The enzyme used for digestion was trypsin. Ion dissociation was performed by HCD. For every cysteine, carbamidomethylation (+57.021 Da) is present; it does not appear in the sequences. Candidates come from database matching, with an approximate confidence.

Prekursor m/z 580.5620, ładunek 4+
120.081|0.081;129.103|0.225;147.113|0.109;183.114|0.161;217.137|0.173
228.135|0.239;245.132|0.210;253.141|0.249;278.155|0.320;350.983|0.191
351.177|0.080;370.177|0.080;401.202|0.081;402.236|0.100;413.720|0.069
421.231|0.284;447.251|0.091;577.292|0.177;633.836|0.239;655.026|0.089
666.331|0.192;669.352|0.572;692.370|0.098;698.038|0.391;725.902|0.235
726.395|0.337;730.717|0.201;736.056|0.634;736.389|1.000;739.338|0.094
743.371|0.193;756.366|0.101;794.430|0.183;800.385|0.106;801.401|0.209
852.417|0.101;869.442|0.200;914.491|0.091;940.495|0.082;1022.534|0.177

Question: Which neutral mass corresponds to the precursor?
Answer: 2318.219 Da, from (m/z − 1.00728) × 4.

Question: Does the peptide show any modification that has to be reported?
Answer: No modification to report.

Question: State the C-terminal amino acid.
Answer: Lysine, written K.

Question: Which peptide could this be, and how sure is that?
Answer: LNEQRDILALMEVKMKEMK
Assignment confidence: firm, 99%

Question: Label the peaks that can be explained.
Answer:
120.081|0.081 unassigned;129.103|0.225 y_1-18;147.113|0.109 y_1;183.114|0.161 unassigned;217.137|0.173 internal LM-28
228.135|0.239 b_2;245.132|0.210 internal LM;253.141|0.249 unassigned;278.155|0.320 y_2;350.983|0.191 unassigned
351.177|0.080 unassigned;370.177|0.080 b_6-17^2+;401.202|0.081 unassigned;402.236|0.100 unassigned;413.720|0.069 unassigned
421.231|0.284 unassigned;447.251|0.091 y_7^2+;577.292|0.177 y_9^2+;633.836|0.239 y_10^2+;655.026|0.089 y_16^3+
666.331|0.192 y_5;669.352|0.572 y_11^2+;692.370|0.098 unassigned;698.038|0.391 y_17^3+;725.902|0.235 y_12^2+
726.395|0.337 unassigned;730.717|0.201 unassigned;736.056|0.634 y_18^3+;736.389|1.000 y_18^3+ iso1;739.338|0.094 b_6-17
743.371|0.193 unassigned;756.366|0.101 b_6;794.430|0.183 y_6;800.385|0.106 unassigned;801.401|0.209 unassigned
852.417|0.101 b_7-17;869.442|0.200 b_7;914.491|0.091 unassigned;940.495|0.082 unassigned;1022.534|0.177 y_8

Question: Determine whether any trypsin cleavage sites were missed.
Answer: 3 missed, following R5, K14 and K16.

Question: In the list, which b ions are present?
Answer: b2, b6 and b7.

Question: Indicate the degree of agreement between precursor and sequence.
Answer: Calculated m/z 580.5613 implies an error of +1.2 ppm.

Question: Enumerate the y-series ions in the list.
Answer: y1, y2, y5, y6, y7, y8, y9, y10, y11, y12, y16, y17 and y18.